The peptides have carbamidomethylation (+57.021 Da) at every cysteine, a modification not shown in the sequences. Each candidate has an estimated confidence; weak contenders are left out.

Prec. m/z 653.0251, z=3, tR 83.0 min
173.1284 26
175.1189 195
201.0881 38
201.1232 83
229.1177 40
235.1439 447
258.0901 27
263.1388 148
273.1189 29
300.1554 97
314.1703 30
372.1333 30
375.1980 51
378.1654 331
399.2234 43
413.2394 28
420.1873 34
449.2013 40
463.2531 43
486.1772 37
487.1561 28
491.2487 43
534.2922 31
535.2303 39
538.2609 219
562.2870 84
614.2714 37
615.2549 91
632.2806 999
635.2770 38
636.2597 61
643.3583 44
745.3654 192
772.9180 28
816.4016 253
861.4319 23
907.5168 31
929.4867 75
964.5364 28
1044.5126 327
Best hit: AEIVPVTTTVLDDKGDRK (low)
What each peak is: b2 = 201.0881 | b3 = 314.1703 | b4 = 413.2394 | y14++ = 772.9180 | y8-NH3 = 929.4867

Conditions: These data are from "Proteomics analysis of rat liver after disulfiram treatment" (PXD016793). The sample derives from Rattus norvegicus. Digestion protease: trypsin. Mass spectrometer: Q Exactive. Fragmentation method: HCD.